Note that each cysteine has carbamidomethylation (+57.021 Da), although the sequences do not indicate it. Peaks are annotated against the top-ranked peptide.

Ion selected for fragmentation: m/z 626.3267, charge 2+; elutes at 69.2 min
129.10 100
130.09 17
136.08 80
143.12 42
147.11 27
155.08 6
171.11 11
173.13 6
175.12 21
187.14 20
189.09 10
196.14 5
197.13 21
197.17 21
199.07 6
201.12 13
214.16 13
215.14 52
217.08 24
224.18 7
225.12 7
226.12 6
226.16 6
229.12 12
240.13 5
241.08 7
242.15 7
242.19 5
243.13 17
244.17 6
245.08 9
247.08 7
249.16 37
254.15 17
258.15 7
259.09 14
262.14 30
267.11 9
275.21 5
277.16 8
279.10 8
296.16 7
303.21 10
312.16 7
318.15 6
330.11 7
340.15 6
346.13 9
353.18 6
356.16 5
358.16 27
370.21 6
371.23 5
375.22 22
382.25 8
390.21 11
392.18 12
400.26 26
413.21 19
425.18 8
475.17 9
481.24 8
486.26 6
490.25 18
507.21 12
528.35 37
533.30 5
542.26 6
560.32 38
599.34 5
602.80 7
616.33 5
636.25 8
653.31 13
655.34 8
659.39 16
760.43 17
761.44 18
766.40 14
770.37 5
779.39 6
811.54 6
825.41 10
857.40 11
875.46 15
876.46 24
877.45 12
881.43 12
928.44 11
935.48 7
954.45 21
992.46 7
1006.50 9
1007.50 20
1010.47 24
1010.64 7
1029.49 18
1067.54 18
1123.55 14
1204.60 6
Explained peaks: 129.10: y1-18, 130.09: y1-17, 136.08: imm(Y), 147.11: y1, 224.18: b2-18, 242.19: b2, 262.14: y2, 340.15: IED-18 internal, 358.16: IED internal, 371.23: b3, 375.22: y3, 392.18: DLY internal, 486.26: b4, 490.25: y4, 507.21: DLYD internal, 599.34: b5, 653.31: y5, 766.40: y6, 881.43: y7, 992.46: y8-18, 1010.47: y8, 1123.55: y9
Putative peptide: KIEDLYDLDK
ID confidence: 0.99
Formula: C56H90N12O20
Calculated mass: 1250.6394 Da
Error: -0.5 ppm
Backbone bonds with an ion: 9 of 9
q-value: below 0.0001
Species: Fusobacterium nucleatum
Order not shown by the fragments: none
Apparently also in the isolation window: ELMDTVGLSQR (2+), giving 175.12: y1, 243.13: b2, 390.21: y3, 560.32: y5, 659.39: y6, 760.43: y7, 875.46: y8, 1006.50: y9

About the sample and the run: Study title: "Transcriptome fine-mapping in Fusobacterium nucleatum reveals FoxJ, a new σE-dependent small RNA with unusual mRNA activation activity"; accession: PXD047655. Material from Fusobacterium nucleatum subsp. nucleatum ATCC 23726 was analysed. Recorded for this sample: strain: ATCC 23726; material: cells; genome: NZ_CP028109.1. The enzyme used for digestion was trypsin. Instrument: Orbitrap Fusion; fragmentation: HCD.